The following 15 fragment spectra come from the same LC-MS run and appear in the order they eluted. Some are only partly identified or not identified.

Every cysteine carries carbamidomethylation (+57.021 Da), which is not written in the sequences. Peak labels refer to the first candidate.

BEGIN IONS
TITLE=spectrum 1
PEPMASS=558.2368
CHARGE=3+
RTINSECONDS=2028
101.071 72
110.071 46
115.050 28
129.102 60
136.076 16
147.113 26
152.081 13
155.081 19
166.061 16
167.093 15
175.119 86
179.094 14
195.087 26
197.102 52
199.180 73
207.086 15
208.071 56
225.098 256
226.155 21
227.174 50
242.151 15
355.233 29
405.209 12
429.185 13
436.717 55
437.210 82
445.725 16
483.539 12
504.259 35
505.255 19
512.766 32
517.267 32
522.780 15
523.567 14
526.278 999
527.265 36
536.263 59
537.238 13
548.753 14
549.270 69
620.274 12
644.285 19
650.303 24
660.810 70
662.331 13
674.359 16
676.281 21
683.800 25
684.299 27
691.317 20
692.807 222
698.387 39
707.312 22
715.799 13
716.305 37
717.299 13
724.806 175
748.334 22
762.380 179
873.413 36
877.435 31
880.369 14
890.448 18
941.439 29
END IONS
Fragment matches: 175.119 y1, 676.281 y11++, 724.806 y12++, 483.539 y12+++, 225.098 b2, 880.369 y7-CH4SO, 644.285 y11-CH4SO++, 692.807 y12-CH4SO++, 715.799 y12-H2O++, 716.305 y12-NH3++, 207.086 b2-H2O, 197.102 a2, 110.071 H immonium
Candidate: SHPGVNHDM[Oxidation]TCM[Oxidation]VR [60%]

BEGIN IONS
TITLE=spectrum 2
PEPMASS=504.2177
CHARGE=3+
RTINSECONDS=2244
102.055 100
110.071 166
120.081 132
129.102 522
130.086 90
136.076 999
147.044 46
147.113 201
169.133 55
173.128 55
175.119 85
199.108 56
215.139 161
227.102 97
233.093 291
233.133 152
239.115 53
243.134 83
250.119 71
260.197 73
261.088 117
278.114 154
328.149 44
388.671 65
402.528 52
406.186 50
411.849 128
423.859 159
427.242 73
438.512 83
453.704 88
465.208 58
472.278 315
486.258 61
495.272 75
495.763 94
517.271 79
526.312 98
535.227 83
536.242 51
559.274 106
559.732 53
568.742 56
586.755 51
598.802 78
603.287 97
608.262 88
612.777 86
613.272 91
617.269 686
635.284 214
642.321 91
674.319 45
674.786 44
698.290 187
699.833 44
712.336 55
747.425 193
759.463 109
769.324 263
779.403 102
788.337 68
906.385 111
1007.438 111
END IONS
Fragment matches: 175.119 y1, 406.186 y3, 535.227 y4, 698.290 y5, 769.324 y6, 906.385 y7, 1007.438 y8, 568.742 y9++, 617.269 y10++, 411.849 y10+++, 278.114 b2, 559.732 y9-H2O++, 608.262 y10-H2O++, 261.088 b2-NH3, 250.119 a2, 328.149 PET internal, 465.208 PETH internal, 536.242 PETHA internal, 102.055 E immonium, 110.071 H immonium, 136.076 Y immonium
Candidate: YNPETHAYECAR [99%]
Formula: C64H91N19O22S
Cleavages seen: 9 of 11
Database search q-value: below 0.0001

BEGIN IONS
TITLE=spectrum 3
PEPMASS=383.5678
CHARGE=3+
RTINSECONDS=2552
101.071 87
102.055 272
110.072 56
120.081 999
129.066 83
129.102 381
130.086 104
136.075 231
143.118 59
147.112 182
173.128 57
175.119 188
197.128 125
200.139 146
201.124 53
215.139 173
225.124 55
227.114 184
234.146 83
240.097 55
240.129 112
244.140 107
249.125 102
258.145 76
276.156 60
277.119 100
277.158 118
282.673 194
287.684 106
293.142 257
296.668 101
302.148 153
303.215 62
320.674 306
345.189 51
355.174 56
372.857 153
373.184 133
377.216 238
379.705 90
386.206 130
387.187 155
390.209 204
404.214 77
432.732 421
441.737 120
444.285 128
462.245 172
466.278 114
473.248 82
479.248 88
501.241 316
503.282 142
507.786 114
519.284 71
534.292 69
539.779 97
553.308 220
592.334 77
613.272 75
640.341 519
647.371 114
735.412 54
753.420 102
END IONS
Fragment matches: 147.112 y1, 234.146 y2, 444.285 y4, 479.248 b4, 240.129 b4++, 592.334 b5, 296.668 b5++, 129.102 y1-H2O, 130.086 y1-NH3, 110.072 H immonium
Candidate: ARHNILPLSK [90%]
Formula: C51H89N17O13
Cleavages seen: 5 of 9
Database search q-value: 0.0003
Probably mixed in: SREQFELSSYKR, charge 4, m/z 383.20; its peaks: 175.119 y1, 244.140 b2, 303.215 y2, 373.184 b3, 466.278 y3, 501.241 b4, 553.308 y4, 640.341 y5

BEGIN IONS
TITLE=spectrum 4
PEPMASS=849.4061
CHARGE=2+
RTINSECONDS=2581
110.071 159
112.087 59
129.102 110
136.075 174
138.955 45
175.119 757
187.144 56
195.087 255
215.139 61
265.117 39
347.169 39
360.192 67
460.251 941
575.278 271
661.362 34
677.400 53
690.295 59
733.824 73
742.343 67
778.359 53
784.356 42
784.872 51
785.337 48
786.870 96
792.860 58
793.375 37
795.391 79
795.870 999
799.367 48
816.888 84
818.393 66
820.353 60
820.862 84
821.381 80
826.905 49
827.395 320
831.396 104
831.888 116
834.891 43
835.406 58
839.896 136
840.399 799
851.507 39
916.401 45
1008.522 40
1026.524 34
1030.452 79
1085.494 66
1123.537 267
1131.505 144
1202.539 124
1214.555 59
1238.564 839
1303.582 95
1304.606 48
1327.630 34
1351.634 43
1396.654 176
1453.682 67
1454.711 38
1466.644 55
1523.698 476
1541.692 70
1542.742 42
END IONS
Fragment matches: 175.119 y1, 347.169 y3, 460.251 y4, 575.278 y5, 742.343 y13++, 792.860 y14++, 215.139 b2, 1123.537 b10, 1238.564 b11, 1523.698 b14, 1030.452 y9-NH3, 1131.505 y10-NH3, 1202.539 y11-NH3, 1303.582 y12-NH3, 1466.644 y13-NH3, 733.824 y13-NH3++, 784.356 y14-NH3++, 360.192 b3-H2O, 187.144 a2, 840.399 precursor-H2O++, 265.117 TY internal, 112.087 R-NH3 immonium, 136.075 Y immonium
Candidate: LTYTATNSRDDLGDR [99%]
Formula: C69H112N22O28
Cleavages seen: 6 of 14

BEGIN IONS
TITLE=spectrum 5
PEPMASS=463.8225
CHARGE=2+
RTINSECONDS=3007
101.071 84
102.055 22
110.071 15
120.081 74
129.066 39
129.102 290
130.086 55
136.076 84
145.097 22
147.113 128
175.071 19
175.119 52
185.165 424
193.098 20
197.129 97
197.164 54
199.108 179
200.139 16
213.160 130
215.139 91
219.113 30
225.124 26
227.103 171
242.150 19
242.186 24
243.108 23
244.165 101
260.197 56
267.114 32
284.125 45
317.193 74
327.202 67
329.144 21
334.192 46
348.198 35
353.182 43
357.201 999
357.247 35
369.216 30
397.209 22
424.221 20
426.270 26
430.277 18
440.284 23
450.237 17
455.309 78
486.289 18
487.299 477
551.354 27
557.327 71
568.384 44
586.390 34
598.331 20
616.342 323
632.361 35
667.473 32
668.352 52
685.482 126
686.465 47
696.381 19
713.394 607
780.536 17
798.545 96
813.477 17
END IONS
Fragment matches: 147.113 y1, 260.197 y2, 586.390 y5, 798.545 y7, 242.186 b2, 568.384 b5, 780.536 b7, 129.102 y1-H2O, 130.086 y1-NH3, 551.354 b5-NH3, 455.309 precursor-NH3++
Candidate: KIVNIVIK [90%]
Formula: C44H83N11O10
Cleavages seen: 6 of 7
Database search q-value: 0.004
From protein: Leucine--tRNA ligase (leuS, A0A412YBR2)
Probably mixed in: LVPEGIAAR, charge 2, m/z 463.28; its peaks: 175.119 y1, 213.160 b2, 317.193 y3, 430.277 y4, 487.299 y5, 616.342 y6, 713.394 y7

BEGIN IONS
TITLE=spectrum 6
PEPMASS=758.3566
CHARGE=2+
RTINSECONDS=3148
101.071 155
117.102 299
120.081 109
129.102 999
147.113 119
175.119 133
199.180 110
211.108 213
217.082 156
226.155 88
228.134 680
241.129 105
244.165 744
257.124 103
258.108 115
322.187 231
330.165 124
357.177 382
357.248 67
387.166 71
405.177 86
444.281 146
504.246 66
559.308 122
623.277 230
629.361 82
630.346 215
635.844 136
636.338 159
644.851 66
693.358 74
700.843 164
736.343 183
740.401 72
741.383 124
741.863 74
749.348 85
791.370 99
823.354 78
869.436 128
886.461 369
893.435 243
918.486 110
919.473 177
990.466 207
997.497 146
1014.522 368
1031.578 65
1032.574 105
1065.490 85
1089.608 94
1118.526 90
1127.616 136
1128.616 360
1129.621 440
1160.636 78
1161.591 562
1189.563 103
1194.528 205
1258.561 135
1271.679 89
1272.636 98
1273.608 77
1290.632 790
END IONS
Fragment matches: 175.119 y1, 322.187 y2, 693.358 y5, 893.435 y7, 1258.561 y10, 623.277 b5, 823.354 b7, 1065.490 b9, 1194.528 b10, 241.129 b2-NH3, 749.348 precursor-H2O++, 120.081 F immonium
Candidate: TRYSDAELEEFR [99%]
Formula: C65H98N18O24
Cleavages seen: 6 of 11
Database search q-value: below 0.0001

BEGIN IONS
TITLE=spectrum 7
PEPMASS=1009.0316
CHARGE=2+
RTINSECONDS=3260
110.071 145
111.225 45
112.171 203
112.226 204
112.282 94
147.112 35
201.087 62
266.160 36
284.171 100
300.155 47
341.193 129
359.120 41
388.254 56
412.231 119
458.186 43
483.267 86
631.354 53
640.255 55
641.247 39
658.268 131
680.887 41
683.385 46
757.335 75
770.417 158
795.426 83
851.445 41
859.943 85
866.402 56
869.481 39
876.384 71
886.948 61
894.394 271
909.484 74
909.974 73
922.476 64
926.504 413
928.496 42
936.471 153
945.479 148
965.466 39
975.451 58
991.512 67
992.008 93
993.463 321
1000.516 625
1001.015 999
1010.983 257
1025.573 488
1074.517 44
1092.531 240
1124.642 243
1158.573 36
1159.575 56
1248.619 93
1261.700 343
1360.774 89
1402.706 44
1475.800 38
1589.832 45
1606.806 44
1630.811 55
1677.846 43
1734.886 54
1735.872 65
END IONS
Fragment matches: 147.112 y1, 388.254 y4, 1158.573 b11, 1000.516 precursor-NH3++, 1001.015 precursor-NH3++ M+1
Candidate: NSELSARGETIKDLDAAVK [60%]
Probably mixed in: EAVENDVHVVGVSSLAAGHK, charge 2, m/z 1009.52; its peaks: 201.087 b2, 284.171 y2, 300.155 b3, 341.193 y3, 412.231 y4, 483.267 y5, 658.268 b6, 683.385 y7, 757.335 b7, 770.417 y8, 869.481 y9, 894.394 b8, 926.504 y10, 993.463 b9, 1025.573 y11, 1092.531 b10, 1124.642 y12, 1248.619 b12, 1261.700 y13, 1360.774 y14, 1475.800 y15, 1589.832 y16, 1606.806 b16, 1677.846 b17

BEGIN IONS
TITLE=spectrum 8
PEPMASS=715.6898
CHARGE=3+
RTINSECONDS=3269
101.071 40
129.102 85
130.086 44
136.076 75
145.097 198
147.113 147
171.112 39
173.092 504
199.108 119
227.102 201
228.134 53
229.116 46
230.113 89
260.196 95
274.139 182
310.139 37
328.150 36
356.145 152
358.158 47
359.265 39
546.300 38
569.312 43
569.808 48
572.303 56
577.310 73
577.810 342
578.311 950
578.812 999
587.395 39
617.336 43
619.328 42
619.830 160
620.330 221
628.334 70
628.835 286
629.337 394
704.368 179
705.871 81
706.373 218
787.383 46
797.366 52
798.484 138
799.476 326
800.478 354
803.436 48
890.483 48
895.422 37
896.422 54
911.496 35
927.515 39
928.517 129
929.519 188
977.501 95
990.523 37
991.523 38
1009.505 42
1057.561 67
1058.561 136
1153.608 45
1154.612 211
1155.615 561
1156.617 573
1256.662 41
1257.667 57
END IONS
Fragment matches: 546.300 y5, 617.336 y6, 704.368 y7, 803.436 y8, 977.501 y10, 787.383 y16++, 230.113 b2, 572.303 b5, 101.071 Q immonium
Candidate: TQQLTPEANGQSSVSALNGSR [90%]
Formula: C86H145N29O35
Cleavages seen: 7 of 20
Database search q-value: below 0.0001

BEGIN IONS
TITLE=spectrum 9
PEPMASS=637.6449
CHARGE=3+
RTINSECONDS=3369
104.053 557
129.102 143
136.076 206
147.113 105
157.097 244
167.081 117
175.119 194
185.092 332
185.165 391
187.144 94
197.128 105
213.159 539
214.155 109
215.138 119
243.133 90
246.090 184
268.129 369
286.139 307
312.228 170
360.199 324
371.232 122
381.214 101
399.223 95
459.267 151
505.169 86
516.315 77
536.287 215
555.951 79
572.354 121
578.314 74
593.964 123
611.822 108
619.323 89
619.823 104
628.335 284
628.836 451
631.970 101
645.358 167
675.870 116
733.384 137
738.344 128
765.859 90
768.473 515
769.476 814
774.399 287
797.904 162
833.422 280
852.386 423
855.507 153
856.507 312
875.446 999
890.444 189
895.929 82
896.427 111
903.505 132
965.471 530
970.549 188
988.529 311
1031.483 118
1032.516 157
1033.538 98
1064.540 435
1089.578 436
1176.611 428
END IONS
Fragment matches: 175.119 y1, 611.822 y11++, 675.870 y12++, 733.384 y13++, 797.904 y14++, 833.422 y15++, 555.951 y15+++, 890.444 y16++, 593.964 y16+++, 246.090 b2, 631.970 precursor-NH3+++, 104.053 M immonium
Candidate: MNAEDKAALRAEGFMTR [90%]
Formula: C79H131N25O26S2
Cleavages seen: 7 of 16
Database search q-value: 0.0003
Probably mixed in: GDMNSPVLVGGAR, charge 2, m/z 636.82; its peaks: 360.199 y4, 459.267 y5, 505.169 b5, 572.354 y6, 768.473 y8, 855.507 y9

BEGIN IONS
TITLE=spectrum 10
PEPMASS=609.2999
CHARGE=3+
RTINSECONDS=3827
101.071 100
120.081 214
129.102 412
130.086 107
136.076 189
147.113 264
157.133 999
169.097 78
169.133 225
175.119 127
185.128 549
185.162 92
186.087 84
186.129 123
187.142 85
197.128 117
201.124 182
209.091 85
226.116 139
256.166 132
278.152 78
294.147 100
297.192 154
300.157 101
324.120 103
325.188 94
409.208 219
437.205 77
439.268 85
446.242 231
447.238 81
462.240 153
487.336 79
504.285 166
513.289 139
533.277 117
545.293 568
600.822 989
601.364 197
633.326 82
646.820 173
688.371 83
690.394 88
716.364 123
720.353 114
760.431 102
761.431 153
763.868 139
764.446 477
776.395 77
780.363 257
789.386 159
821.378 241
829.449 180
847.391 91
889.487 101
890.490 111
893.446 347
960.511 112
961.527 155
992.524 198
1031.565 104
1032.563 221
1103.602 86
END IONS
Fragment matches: 147.113 y1, 294.147 y2, 462.240 y4, 533.277 y5, 646.820 y12++, 720.353 y13++, 763.868 y14++, 821.378 y15++, 185.128 b2, 300.157 b3, 129.102 y1-H2O, 130.086 y1-NH3, 789.386 b8-NH3, 157.133 a2, 101.071 Q immonium, 120.081 F immonium
Candidate: ALDSFSGKDQMIAPAM[Oxidation]K [85%] / ALDSFSGKDQM[Oxidation]IAPAMK [15%]
The peaks do not settle the modification site.
Formula: C78H128N20O26S2
Cleavages seen: 8 of 16
Probably mixed in: AGPVLM[Oxidation]EPIM[Oxidation]K, charge 2, m/z 609.32; its peaks: 226.116 b3, 325.188 b4, 504.285 y4, 633.326 y5, 780.363 y6, 893.446 y7

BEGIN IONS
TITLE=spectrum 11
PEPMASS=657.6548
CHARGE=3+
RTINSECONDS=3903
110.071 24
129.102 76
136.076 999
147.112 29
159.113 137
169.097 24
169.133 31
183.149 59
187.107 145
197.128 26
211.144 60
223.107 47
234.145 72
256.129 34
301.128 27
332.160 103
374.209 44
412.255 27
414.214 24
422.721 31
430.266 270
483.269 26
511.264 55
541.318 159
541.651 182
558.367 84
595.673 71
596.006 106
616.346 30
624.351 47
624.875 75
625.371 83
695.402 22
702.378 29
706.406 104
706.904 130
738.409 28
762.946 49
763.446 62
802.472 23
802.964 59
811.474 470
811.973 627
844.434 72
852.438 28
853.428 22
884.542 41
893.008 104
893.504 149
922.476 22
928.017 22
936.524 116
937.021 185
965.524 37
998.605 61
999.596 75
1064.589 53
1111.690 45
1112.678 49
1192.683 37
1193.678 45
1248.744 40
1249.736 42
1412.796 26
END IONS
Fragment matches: 374.209 y3, 616.346 y5, 844.434 y7, 422.721 y7++, 414.214 y7-NH3++, 256.129 b3-H2O
Candidate: ATTVPVGEDQEPMLEQAR [60%]
Probably mixed in: VSYPIYHINNIVKPVSK, charge 3, m/z 657.70; its peaks: 147.112 y1, 187.107 b2, 234.145 y2, 430.266 y4, 998.605 y9, 1111.690 y10, 1248.744 y11

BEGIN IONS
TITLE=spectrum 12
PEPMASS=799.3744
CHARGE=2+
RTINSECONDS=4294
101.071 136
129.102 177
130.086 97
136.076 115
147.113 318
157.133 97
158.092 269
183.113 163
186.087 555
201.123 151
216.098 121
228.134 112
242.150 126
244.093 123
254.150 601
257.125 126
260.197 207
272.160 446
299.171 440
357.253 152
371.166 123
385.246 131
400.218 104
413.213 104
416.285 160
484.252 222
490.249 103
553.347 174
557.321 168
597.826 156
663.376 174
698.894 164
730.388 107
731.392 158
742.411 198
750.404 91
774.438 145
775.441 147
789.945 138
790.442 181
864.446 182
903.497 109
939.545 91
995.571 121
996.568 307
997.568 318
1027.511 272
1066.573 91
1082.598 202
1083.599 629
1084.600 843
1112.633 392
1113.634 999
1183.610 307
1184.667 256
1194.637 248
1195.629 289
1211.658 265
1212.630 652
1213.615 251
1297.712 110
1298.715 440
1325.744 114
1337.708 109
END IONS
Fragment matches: 147.113 y1, 490.249 y4, 750.404 y6, 864.446 y7, 1027.511 y8, 257.125 b3, 129.102 y1-H2O, 130.086 y1-NH3, 101.071 Q immonium, 136.076 Y immonium
Candidate: AANEGQYNFLDEVK [90%]
Formula: C70H104N18O25
Cleavages seen: 6 of 13
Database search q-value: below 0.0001

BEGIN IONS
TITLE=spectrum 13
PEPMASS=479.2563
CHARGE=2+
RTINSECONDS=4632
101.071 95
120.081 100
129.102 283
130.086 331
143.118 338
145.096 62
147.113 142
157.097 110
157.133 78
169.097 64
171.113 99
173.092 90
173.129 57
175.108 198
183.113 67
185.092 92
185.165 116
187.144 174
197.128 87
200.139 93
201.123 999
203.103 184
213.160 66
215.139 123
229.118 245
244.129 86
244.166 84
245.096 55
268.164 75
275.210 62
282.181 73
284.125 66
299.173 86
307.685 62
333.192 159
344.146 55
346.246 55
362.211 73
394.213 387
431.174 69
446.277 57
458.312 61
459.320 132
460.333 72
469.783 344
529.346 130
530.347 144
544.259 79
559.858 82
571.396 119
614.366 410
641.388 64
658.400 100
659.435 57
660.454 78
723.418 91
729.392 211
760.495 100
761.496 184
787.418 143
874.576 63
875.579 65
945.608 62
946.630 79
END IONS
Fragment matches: 147.113 y1, 333.192 y2, 446.277 y3, 614.366 y5, 307.685 y5++, 729.392 y6, 229.118 b2, 344.146 b3, 129.102 y1-H2O, 130.086 y1-NH3, 299.173 y5-NH3++, 201.123 a2, 282.181 PAL internal, 284.125 DPA internal
Candidate: DLDPALWK [99%]
Formula: C45H68N10O13
Cleavages seen: 5 of 7
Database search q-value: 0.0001

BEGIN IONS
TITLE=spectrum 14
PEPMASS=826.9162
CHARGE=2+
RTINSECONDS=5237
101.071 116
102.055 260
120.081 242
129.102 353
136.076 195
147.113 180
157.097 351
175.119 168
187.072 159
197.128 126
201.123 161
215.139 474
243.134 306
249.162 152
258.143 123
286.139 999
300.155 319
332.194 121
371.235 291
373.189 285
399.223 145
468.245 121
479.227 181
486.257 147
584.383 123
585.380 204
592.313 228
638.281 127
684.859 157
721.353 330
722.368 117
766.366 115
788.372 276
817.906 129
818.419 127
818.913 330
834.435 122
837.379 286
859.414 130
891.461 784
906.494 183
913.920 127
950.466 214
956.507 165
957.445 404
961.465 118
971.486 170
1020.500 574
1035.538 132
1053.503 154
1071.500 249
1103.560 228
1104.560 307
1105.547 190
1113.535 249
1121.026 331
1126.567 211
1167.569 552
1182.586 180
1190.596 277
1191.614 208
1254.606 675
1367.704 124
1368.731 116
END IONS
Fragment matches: 147.113 y1, 332.194 y3, 479.227 y4, 592.313 y5, 721.353 y6, 834.435 y7, 891.461 y8, 1020.500 y9, 1167.569 y10, 1254.606 y11, 1367.704 y12, 157.097 b2, 286.139 b3, 399.223 b4, 486.257 b5, 201.123 y2-NH3, 956.507 y9-CH4SO, 468.245 b5-H2O, 129.102 a2, 258.143 a3, 817.906 precursor-H2O++, 187.072 GE internal, 215.139 EL-CO internal, 243.134 EL internal, 300.155 GEL internal, 102.055 E immonium, 120.081 F immonium
Candidate: VGELSFEGLELM[Oxidation]NAK [99%]
Formula: C72H117N17O25S
Cleavages seen: 12 of 14
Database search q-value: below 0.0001
From protein: Large ribosomal subunit protein bL25 (rplY, A0A414LI98)

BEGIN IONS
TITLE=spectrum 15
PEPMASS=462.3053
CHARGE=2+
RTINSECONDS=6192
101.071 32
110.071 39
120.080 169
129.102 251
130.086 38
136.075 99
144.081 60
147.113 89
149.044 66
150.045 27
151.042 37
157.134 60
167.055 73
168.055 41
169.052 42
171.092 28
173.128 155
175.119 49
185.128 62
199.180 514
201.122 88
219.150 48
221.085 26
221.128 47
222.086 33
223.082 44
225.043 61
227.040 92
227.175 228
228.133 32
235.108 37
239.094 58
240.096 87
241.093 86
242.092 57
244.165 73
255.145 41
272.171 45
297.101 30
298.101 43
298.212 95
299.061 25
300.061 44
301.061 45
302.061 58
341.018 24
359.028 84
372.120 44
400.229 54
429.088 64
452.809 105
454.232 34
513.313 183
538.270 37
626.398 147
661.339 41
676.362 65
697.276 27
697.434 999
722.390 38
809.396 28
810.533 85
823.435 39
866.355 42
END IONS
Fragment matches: 175.119 y1, 272.171 y2, 400.229 y3, 513.313 y4, 626.398 y5, 697.434 y6, 227.175 b2, 298.212 b3, 255.145 y2-NH3, 199.180 a2, 157.134 IA-CO internal, 185.128 IA internal, 101.071 Q immonium
Candidate: IIAILQPR [99%]
Formula: C43H78N12O10
Cleavages seen: 6 of 7
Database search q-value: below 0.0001

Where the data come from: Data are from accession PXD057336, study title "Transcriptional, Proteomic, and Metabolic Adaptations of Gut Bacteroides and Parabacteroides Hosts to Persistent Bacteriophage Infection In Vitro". Proteins were cut into peptides with trypsin. Acquisition details: instrument Orbitrap Exploris 480, fragmentation HCD.